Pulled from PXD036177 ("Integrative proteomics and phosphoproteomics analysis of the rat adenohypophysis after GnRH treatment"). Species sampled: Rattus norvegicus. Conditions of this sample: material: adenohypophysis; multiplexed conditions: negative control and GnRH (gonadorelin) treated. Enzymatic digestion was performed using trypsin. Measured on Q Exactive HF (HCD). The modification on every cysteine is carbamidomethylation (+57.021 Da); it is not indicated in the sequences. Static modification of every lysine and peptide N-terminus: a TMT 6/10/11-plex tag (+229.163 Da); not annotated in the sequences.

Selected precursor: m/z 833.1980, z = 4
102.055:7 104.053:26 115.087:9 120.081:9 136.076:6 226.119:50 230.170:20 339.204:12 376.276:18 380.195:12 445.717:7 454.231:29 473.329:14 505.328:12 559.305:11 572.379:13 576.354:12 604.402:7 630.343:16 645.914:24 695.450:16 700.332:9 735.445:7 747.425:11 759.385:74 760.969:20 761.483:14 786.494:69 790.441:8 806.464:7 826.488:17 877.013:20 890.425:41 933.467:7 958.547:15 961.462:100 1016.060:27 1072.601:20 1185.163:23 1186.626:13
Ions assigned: 376.276 y1, 576.354 y3, 786.494 y5, 572.379 y6 2+, 645.914 y7 2+, 695.450 y8 2+, 760.969 y9 2+, 826.488 y10 2+, 877.013 y11 2+, 958.547 y12 2+, 1016.060 y13 2+, 1072.601 y14 2+, 1185.163 y16 2+, 790.441 y16 3+, 559.305 b4, 630.343 b5, 759.385 b6, 890.425 b7, 961.462 b8, 933.467 a8, 226.119 int PQ, 339.204 int PQI, 454.231 int PQID, 604.402 int VFK, 735.445 int MVFK, 102.055 imm E, 104.053 imm M, 120.081 imm F, 136.076 imm Y, 230.170 intact tag
Best candidate: GGTNAEMAPQIDYTMMVFKPIAEK
Estimated confidence: high, 99%
Modifications: only the fixed ones
Theoretical neutral mass: 3328.7478 Da
Mass error: +4.5 ppm
Explained intensity: 87%
Source protein: RNA 3'-terminal phosphate cyclase (Rtca, A0A8I6AF49)
Residues: 123-146
Organism: Rattus norvegicus
Neutral mass: 3328.763 Da